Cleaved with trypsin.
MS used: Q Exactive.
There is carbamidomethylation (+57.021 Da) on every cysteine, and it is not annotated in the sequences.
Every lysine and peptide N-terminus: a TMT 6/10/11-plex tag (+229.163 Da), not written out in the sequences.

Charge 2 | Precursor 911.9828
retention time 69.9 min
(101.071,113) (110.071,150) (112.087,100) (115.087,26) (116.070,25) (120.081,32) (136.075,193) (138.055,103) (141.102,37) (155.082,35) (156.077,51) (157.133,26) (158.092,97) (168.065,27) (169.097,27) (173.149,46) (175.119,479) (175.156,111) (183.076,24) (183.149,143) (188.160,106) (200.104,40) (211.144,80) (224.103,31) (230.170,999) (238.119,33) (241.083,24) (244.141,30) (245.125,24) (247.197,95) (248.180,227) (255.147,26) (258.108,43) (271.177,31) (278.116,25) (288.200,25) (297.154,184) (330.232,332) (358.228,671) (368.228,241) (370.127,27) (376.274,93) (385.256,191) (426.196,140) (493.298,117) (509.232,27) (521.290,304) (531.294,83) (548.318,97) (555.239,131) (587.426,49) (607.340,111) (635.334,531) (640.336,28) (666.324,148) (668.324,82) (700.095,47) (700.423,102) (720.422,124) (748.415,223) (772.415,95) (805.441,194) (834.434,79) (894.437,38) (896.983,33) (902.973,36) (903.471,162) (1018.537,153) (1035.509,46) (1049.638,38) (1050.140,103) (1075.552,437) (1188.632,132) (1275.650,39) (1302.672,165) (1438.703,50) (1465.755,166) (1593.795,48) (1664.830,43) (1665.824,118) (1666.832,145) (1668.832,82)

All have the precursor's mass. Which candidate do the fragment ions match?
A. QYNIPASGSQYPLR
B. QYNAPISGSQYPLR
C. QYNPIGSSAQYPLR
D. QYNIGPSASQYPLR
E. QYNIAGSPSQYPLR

The answer is D, QYNIGPSASQYPLR.

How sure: 0.99
Fragment annotation:
- y1, 175.119
- y2, 288.200
- y3, 385.256
- y4, 548.318
- y7, 834.434
- y9, 1018.537
- y10, 1075.552
- y11, 1188.632
- y12, 1302.672
- y13, 1465.755
- b1, 358.228
- b2, 521.290
- b3, 635.334
- b4, 748.415
- b5, 805.441
- b10, 1275.650
- b11, 1438.703
- y1-NH3, 158.092
- y2-NH3, 271.177
- y3-NH3, 368.228
- y4-NH3, 531.294
- a1, 330.232
- a2, 493.298
- a3, 607.340
- a4, 720.422
- precursor-H2O 2+, 902.973
- precursor-NH3 2+, 903.471
- int(GP), 155.082
- int(PL-CO), 183.149
- int(PL), 211.144
- imm Q, 101.071
- imm R-NH3, 112.087
- imm Y, 136.075
- tag ion, 230.170